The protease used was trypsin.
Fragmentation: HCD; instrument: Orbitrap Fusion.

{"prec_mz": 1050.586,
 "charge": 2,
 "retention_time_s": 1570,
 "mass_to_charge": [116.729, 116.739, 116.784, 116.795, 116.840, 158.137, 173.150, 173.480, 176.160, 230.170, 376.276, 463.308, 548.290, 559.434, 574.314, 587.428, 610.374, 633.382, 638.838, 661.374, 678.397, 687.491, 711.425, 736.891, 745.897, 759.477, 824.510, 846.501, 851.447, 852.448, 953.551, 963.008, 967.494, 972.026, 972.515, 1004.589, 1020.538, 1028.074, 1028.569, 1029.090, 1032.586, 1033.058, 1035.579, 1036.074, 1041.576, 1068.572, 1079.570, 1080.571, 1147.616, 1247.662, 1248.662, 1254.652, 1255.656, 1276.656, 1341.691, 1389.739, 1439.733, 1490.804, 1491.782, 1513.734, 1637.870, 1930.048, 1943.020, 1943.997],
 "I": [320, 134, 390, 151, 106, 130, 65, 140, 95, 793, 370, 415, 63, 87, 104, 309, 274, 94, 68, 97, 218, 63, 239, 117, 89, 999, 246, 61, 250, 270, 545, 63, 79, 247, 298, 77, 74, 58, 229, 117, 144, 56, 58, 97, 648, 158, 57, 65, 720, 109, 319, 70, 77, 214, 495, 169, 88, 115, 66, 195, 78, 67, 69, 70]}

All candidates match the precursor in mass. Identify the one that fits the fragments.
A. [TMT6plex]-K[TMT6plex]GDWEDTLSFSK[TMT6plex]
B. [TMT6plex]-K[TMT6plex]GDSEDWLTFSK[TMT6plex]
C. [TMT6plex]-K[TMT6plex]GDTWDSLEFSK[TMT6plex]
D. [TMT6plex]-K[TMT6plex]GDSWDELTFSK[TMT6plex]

D
The counts of b and y ions that match are 10 for A, 17 for B, 11 for C and 22 for D.

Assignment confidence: 99%
Matched peaks: 230.17 (cleaved tag), 376.28 (y1), 463.31 (y2), 559.43 (a1), 574.31 (b6 2+), 587.43 (b1), 610.37 (y3), 638.84 (b7 2+), 711.43 (y4), 736.89 (b9-H2O 2+), 745.90 (b9 2+), 759.48 (b3), 824.51 (y5), 846.50 (b4), 953.55 (y6), 1004.59 (a5), 1032.59 (b5), 1041.58 (precursor-H2O 2+), 1068.57 (y7), 1147.62 (b6), 1248.66 (a7), 1254.65 (y8), 1255.66 (y8 13C), 1276.66 (b7), 1341.69 (y9), 1389.74 (b8), 1490.80 (b9), 1513.73 (y11), 1637.87 (b10)